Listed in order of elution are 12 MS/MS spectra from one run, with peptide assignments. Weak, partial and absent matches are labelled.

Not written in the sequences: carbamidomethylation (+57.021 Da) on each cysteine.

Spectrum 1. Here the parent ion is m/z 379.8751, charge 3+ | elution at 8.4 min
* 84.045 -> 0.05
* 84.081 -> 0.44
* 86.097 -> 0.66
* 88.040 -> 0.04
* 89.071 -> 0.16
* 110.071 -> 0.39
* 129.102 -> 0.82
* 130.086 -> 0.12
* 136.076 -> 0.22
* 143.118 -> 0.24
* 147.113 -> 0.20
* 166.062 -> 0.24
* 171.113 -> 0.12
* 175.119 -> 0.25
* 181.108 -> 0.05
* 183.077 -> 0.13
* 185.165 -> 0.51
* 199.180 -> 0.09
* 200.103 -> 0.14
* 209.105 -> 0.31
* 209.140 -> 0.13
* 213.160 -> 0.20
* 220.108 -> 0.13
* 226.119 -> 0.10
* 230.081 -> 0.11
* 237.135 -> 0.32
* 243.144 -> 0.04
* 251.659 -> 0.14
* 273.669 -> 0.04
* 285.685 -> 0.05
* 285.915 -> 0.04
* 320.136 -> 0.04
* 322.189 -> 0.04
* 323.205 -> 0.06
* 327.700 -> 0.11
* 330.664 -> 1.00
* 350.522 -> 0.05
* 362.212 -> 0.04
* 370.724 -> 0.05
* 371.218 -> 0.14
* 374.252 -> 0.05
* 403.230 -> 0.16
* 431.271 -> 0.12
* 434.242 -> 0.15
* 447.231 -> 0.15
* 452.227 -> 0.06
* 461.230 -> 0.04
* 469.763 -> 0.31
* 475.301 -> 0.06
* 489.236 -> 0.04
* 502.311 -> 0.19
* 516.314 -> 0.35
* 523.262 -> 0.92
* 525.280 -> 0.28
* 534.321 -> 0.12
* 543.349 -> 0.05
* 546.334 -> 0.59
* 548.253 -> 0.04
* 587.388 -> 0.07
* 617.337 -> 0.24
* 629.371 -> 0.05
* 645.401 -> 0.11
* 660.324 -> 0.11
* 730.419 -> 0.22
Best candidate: AQAHIN[+0.9840]AGARK
How sure: secure
PTMs: deamidation on N6; Calculated monoisotopic mass: 1136.6051 Da; Order taken from the database: A1-Q2, A9-R10
Explained peaks:
Q-NH3 immonium: 84.05
K-NH3 immonium: 84.08
L/I immonium: 86.10
H immonium: 110.07
y1-H2O: 129.10
y1-NH3: 130.09
y1: 147.11
b2-NH3: 183.08
b2: 200.10
a3: 243.14
y5²⁺: 251.66
int. AHI: 322.19
y3: 374.25
y4: 431.27
y8²⁺: 434.24
y9²⁺: 469.76
y5: 502.31
y10-NH3²⁺: 525.28
y6: 617.34
y7: 730.42

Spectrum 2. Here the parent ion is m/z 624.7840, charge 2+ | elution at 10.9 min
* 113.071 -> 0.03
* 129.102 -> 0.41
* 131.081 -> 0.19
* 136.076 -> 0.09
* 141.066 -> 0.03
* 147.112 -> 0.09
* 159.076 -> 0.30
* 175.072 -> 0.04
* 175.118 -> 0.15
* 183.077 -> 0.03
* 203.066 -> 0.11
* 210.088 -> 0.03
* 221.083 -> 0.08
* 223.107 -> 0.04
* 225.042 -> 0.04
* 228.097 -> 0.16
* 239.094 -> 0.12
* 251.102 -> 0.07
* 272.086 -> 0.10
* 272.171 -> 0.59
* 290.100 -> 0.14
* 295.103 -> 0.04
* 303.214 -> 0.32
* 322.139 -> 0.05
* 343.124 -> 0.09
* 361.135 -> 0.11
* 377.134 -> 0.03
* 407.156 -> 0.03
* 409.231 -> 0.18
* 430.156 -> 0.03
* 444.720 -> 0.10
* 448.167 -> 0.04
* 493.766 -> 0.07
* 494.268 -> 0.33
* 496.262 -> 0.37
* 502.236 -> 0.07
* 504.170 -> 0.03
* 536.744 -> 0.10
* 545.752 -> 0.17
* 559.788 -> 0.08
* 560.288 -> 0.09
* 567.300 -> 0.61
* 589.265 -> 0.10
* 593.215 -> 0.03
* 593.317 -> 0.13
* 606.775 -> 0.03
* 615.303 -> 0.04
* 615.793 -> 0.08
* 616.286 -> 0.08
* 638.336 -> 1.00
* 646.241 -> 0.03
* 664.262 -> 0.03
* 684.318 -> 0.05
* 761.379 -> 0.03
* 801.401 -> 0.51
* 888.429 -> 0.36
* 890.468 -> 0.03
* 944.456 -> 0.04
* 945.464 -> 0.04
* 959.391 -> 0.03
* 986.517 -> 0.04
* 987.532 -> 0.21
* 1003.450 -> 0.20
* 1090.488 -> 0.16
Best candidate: ASSDSYAAAH[+15.9949]PR
How sure: outside chance
Explained peaks:
a2: 131.08
Y immonium: 136.08
b2-H2O: 141.07
b2: 159.08
int. SS: 175.07
y1: 175.12
int. SD: 203.07
int. SY-CO: 223.11
b3-H2O: 228.10
int. SY: 251.10
int. SSD-H2O: 272.09
y2: 272.17
int. SSD: 290.10
int. SYA: 322.14
b4-H2O: 343.12
b4: 361.14
b5-H2O: 430.16
y8²⁺: 444.72
b5: 448.17
y4: 496.26
y9²⁺: 502.24
y10-H2O²⁺: 536.74
y10²⁺: 545.75
y5: 567.30
y11²⁺: 589.27
b6-H2O: 593.22
y6: 638.34
b7-H2O: 664.26
y7: 801.40
y8: 888.43
b10-H2O: 959.39
y9: 1003.45
y10: 1090.49

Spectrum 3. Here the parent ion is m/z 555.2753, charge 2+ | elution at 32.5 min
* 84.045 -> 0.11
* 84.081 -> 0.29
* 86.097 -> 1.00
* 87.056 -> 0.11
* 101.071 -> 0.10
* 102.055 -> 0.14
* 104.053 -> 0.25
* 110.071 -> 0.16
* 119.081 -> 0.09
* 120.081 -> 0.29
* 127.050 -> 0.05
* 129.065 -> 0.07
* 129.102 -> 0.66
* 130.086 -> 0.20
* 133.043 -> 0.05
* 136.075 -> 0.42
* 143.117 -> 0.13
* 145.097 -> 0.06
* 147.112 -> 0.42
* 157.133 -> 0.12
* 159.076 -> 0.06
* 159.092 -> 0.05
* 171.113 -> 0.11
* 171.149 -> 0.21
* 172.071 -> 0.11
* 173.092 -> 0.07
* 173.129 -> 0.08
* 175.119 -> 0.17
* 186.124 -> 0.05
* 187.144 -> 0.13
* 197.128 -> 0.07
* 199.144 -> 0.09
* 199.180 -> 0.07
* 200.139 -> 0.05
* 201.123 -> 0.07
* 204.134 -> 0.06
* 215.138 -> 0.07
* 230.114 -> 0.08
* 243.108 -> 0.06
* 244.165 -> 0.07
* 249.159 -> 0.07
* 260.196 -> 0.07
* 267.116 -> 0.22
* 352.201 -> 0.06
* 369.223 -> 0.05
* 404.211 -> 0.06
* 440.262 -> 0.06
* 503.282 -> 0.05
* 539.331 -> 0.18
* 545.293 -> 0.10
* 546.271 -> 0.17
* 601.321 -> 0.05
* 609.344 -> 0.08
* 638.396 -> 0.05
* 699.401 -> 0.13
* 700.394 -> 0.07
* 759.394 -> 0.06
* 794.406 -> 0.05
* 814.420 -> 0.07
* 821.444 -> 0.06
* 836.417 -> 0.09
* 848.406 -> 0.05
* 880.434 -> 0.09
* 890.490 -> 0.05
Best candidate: MYDPVVAEGK via the M+1 peak
How sure: probable
PTMs: none; Calculated monoisotopic mass: 1107.5270 Da; Order taken from the database: M1-Y2, P4-V5, A7-E8
Explained peaks:
E-H2O immonium: 84.05
K-NH3 immonium: 84.08
E immonium: 102.06
M immonium: 104.05
y1-H2O: 129.10
y1-NH3: 130.09
Y immonium: 136.08
y1: 147.11
y2-H2O: 186.12
y2: 204.13
a2: 267.12
y4: 404.21
y5: 503.28
y7: 699.40
y8: 814.42

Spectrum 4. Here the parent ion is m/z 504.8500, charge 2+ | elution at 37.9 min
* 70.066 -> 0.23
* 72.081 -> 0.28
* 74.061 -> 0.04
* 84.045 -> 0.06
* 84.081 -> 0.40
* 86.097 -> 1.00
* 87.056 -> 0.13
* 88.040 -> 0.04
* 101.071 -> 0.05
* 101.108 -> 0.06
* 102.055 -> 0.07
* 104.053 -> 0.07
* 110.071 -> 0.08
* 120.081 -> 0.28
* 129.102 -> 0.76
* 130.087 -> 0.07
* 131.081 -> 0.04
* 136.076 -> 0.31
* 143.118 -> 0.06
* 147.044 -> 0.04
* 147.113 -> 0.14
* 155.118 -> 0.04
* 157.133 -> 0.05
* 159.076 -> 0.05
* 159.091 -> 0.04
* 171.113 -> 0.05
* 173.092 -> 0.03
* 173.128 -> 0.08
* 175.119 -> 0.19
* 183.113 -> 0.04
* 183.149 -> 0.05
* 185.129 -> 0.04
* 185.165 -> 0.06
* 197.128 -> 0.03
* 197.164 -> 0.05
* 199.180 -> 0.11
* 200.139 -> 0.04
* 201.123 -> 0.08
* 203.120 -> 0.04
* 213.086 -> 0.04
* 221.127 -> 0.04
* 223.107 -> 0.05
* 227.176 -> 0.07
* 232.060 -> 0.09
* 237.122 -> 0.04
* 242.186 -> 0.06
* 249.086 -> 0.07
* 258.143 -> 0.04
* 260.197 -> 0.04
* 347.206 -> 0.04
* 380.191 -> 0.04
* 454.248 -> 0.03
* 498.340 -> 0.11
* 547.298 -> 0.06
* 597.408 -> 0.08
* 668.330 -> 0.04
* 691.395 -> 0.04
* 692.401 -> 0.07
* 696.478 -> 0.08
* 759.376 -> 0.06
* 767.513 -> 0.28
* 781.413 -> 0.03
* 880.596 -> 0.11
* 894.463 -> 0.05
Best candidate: KLAVIPVLR
How sure: favoured
Explained peaks:
P immonium: 70.07
V immonium: 72.08
K-NH3 immonium: 84.08
L/I immonium: 86.10
a1: 101.11
y1: 175.12
b2: 242.19
y5: 597.41
y6: 696.48
y7: 767.51
y8: 880.60

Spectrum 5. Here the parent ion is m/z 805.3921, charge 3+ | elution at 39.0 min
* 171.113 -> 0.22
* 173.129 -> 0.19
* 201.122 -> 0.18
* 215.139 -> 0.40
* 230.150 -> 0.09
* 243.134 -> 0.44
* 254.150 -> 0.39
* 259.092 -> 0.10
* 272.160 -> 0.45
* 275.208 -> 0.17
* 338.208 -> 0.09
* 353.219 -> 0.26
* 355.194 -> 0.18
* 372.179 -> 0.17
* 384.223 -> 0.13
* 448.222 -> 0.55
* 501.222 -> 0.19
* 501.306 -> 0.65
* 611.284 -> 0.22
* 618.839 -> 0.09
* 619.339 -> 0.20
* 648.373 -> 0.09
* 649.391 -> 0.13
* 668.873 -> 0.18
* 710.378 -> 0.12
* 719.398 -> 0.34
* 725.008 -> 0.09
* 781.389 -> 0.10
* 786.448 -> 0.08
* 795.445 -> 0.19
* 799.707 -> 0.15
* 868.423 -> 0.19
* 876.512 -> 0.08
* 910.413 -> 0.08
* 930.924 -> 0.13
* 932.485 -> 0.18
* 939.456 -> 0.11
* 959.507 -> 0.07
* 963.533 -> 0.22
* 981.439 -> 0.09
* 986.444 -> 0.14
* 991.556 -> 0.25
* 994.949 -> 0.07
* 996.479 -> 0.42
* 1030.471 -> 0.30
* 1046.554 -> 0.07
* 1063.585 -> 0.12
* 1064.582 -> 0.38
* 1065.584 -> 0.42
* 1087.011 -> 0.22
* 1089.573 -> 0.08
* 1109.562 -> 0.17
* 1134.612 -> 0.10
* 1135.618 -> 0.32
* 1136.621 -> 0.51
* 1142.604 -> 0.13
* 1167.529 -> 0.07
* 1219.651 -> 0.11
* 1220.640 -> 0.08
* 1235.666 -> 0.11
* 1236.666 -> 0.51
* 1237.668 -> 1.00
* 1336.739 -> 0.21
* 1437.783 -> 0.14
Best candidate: unknown

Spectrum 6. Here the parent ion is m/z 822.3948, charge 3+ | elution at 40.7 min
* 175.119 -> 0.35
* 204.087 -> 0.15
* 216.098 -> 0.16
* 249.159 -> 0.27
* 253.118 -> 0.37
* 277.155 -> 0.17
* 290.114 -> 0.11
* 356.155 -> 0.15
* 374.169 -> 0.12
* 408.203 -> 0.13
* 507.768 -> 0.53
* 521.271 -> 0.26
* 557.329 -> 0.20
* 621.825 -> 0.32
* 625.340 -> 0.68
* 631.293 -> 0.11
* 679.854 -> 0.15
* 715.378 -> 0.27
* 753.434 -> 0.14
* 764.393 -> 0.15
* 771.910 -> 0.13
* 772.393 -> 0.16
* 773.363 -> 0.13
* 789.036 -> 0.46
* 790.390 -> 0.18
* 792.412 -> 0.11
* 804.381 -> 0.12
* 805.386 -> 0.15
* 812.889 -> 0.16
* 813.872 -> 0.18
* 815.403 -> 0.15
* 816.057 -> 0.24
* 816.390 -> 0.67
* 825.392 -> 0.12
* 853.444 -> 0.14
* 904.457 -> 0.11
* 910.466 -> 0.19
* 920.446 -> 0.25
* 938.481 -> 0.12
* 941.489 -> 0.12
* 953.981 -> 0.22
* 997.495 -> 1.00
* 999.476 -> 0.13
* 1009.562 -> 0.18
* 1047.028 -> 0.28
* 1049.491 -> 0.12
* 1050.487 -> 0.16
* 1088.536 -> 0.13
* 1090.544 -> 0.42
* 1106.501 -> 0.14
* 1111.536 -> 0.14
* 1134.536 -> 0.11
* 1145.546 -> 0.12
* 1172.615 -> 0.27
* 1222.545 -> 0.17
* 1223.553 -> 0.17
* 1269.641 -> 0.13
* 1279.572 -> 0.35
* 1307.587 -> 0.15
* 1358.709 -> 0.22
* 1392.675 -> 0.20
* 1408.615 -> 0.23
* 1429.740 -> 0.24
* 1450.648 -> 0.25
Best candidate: no confident match

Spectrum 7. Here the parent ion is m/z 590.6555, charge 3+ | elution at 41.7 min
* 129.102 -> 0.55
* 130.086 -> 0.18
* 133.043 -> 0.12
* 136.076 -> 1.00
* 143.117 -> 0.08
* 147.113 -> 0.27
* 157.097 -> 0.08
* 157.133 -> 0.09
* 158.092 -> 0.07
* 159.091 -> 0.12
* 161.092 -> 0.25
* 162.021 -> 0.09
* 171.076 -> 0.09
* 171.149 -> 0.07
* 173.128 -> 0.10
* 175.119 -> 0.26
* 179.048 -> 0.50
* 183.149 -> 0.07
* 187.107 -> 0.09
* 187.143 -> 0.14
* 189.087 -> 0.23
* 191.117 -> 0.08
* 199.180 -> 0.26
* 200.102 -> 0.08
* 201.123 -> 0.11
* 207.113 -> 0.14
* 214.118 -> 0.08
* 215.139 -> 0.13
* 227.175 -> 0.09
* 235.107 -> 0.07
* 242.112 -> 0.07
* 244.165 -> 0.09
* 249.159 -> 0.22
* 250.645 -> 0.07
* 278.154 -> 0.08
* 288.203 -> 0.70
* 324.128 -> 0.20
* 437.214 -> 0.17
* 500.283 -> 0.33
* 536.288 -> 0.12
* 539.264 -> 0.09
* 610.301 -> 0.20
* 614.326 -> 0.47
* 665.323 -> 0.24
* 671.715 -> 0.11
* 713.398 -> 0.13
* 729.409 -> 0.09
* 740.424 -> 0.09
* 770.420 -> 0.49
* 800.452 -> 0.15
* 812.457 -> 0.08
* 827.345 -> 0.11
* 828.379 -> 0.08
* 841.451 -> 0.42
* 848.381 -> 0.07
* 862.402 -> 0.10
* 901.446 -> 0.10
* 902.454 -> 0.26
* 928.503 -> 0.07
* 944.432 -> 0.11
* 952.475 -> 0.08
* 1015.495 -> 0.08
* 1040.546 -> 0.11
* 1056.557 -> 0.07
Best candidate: TSADKILAQAGVNPDIR via the M+1 peak
How sure: secure
PTMs: none; Calculated monoisotopic mass: 1767.9479 Da; Order taken from the database: T1-S2, A3-L7, P14-D15
Explained peaks:
y1-NH3: 158.09
a2: 161.09
b2-H2O: 171.08
y1: 175.12
b2: 189.09
b3-H2O: 242.11
y4²⁺: 250.65
y2: 288.20
y4: 500.28
y5: 614.33
y6: 713.40
b7: 729.41
y7: 770.42
b8: 800.45
y8: 841.45
b9: 928.50
y9-NH3: 952.48
y10: 1040.55
b11: 1056.56

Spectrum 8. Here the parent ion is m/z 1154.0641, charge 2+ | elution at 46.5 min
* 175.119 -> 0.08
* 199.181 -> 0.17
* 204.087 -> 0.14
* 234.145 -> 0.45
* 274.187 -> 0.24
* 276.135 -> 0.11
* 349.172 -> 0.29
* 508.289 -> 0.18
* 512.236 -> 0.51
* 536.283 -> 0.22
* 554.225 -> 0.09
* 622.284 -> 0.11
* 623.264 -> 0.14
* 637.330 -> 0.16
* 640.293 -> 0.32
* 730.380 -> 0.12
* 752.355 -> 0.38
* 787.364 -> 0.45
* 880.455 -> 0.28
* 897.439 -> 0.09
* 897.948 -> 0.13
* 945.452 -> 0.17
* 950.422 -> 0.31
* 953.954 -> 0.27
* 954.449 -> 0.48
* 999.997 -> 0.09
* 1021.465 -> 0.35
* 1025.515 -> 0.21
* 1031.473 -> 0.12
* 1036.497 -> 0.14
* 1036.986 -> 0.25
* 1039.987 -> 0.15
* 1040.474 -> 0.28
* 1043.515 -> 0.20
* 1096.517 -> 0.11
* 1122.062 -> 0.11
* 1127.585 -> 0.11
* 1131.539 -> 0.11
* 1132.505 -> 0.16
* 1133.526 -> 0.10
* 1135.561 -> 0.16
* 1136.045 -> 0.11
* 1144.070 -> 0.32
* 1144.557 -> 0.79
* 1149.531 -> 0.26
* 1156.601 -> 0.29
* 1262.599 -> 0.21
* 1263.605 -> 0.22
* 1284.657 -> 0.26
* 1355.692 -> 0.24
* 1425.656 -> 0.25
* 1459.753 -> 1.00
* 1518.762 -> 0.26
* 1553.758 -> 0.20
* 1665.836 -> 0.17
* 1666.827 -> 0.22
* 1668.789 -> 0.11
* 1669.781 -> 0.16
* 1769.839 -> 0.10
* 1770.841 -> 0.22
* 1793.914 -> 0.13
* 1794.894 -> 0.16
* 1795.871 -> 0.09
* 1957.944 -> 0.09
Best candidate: IIGDHTDKYIQAYFQYDSK via the M+2 peak
How sure: secure
PTMs: none; Calculated monoisotopic mass: 2304.1063 Da; Order taken from the database: G3-D4, S18-K19
Explained peaks:
a2: 199.18
y2: 234.15
int. FQ: 276.14
y3: 349.17
a5: 508.29
y4: 512.24
b5: 536.28
int. FQYD: 554.23
y5-H2O: 622.28
y5-NH3: 623.26
b6: 637.33
y5: 640.29
b7: 752.36
y6: 787.36
b8: 880.46
b15²⁺: 897.44
b15²⁺ M+1: 897.95
y7: 950.42
y15²⁺: 953.95
y15²⁺ M+1: 954.45
y8: 1021.47
b9-H2O: 1025.52
y17-NH3²⁺: 1031.47
b17²⁺: 1036.50
y17²⁺: 1039.99
b9: 1043.52
y18²⁺: 1096.52
y9-NH3: 1132.51
precursor-H2O²⁺: 1144.07
precursor-NH3²⁺: 1144.56
y9: 1149.53
b10: 1156.60
y10: 1262.60
y10 M+1: 1263.61
b11: 1284.66
b12: 1355.69
y11: 1425.66
b13: 1518.76
y12: 1553.76
b14: 1665.84
b14 M+1: 1666.83
y13: 1668.79
y13 M+1: 1669.78
y14: 1769.84
y14 M+1: 1770.84

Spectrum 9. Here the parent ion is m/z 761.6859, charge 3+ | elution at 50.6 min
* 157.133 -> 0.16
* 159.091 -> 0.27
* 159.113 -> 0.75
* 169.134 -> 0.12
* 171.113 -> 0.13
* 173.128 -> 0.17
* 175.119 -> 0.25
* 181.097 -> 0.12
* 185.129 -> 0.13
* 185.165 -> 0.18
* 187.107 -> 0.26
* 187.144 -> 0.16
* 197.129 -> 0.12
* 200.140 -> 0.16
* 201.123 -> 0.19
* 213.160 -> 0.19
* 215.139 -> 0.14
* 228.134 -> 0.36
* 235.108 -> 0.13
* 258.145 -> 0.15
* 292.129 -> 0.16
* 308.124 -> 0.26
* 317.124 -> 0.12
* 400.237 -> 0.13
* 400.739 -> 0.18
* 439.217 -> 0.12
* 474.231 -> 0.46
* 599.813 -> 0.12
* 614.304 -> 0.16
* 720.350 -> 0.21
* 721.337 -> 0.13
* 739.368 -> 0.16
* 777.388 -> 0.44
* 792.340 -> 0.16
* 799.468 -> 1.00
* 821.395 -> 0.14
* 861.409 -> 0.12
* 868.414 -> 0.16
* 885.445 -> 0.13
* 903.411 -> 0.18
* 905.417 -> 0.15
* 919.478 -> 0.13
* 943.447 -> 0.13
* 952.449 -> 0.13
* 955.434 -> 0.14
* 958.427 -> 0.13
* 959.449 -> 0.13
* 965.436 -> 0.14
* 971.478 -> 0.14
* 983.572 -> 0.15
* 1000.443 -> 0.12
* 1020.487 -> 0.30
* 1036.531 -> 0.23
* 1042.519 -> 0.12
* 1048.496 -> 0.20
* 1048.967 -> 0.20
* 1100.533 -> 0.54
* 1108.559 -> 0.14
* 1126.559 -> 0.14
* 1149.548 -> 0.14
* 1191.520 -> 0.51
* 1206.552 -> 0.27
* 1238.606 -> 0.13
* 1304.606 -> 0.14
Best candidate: SGYAFDWQNLPTYTEM[+15.9949]SKK via the M+1 peak
How sure: favoured
Explained peaks:
W immonium: 159.09
b3: 308.12
y6: 739.37
y13²⁺: 821.40
y15-H2O²⁺: 943.45
y15²⁺: 952.45
y9-CH4SO: 1036.53
y9: 1100.53

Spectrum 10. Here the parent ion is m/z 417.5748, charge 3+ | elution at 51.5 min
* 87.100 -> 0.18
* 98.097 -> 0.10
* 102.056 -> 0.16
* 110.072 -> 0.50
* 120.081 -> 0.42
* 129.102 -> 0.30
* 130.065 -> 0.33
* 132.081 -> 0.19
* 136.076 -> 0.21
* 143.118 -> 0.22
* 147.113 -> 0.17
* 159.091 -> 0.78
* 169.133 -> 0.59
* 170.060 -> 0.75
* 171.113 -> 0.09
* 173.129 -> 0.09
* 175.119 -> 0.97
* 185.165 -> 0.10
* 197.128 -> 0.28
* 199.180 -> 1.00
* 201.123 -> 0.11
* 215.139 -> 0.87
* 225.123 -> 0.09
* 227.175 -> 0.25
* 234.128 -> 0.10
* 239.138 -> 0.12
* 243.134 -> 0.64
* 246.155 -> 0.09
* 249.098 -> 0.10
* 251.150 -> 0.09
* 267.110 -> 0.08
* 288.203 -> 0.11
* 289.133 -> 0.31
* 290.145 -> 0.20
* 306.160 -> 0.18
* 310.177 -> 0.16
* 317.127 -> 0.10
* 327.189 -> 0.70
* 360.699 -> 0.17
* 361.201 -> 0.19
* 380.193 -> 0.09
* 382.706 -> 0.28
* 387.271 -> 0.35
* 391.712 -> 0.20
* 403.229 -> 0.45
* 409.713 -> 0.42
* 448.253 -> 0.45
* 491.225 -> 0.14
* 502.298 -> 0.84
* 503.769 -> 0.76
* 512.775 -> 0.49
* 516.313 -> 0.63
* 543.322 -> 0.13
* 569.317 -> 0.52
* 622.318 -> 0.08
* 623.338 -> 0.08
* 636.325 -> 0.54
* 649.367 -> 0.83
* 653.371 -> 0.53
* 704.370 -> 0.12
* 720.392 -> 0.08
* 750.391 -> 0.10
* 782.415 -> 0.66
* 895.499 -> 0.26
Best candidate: no reliable match

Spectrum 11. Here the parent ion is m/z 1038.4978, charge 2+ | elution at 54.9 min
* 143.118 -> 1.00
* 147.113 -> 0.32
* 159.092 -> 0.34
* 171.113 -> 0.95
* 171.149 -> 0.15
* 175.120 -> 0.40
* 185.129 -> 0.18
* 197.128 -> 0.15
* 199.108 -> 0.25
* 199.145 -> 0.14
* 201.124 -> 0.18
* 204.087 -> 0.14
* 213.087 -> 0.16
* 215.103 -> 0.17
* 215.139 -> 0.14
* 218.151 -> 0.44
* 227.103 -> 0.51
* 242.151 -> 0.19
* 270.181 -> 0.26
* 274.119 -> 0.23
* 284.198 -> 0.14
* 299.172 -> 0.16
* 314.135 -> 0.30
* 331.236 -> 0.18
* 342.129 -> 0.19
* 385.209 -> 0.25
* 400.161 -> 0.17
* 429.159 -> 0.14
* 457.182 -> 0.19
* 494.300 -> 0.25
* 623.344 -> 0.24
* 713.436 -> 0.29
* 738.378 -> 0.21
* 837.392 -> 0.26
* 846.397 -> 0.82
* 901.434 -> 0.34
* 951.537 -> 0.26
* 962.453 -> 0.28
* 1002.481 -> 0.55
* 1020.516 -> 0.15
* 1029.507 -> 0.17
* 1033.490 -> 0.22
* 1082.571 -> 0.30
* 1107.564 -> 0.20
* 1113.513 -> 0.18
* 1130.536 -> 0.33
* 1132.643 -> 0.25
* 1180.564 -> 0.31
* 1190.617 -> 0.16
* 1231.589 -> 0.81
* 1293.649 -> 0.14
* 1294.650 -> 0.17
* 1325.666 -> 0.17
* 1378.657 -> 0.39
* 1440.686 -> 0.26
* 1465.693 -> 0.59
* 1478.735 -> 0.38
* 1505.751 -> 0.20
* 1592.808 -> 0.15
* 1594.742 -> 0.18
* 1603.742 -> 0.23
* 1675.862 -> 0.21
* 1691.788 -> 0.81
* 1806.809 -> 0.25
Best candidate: DFHGISDICMSVPTLLNR via the M+1 peak
How sure: uncertain
Explained peaks:
y1: 175.12
b3: 400.16
b4: 457.18
y6: 713.44
b15²⁺: 837.39
precursor-NH3²⁺: 1029.51
y10: 1190.62
y13: 1505.75
y15: 1675.86

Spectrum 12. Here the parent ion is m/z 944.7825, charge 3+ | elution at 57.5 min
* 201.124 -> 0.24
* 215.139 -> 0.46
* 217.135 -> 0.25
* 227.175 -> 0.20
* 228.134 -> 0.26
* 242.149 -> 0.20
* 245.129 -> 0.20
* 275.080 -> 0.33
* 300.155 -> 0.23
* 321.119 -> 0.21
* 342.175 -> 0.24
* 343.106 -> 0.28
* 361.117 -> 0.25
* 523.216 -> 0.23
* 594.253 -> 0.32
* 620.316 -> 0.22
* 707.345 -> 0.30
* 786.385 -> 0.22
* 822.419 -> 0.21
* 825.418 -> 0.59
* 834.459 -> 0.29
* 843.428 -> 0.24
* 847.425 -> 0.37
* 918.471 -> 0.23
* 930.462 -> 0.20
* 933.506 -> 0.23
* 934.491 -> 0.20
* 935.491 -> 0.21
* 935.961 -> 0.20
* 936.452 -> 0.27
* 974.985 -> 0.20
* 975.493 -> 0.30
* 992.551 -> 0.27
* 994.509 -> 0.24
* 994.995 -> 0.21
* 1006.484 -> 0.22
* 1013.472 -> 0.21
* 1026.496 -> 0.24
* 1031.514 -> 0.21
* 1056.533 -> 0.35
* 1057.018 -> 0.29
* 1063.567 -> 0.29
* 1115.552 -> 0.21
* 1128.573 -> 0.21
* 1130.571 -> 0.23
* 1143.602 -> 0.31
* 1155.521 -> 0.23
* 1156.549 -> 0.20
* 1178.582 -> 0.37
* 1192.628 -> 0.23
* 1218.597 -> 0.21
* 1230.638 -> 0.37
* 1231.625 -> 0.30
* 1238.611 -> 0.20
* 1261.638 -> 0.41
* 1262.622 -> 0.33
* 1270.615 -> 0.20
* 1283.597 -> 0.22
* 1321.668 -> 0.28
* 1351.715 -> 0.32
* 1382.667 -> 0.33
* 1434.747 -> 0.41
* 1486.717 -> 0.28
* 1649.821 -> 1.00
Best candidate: EACNPFYDALPAVVQEYMDKVNEK via the M+2 peak
How sure: probable
PTMs: only the fixed ones; Calculated monoisotopic mass: 2829.2990 Da; Order taken from the database: E1-C3, P5-F6, D8-L10, P11-V13, Y17-K24
Explained peaks:
int. DAL: 300.16
b3-H2O: 343.11
b3: 361.12
int. PFYD: 523.22
int. PFYDA: 594.25
int. PFYDAL: 707.35
y14²⁺: 825.42
y17²⁺: 974.99
y17²⁺ M+1: 975.49
y8: 1026.50
y18²⁺: 1056.53
y9: 1155.52
y20²⁺: 1178.58
y10: 1283.60
y11: 1382.67
y14: 1649.82

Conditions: The enzyme used for digestion was trypsin.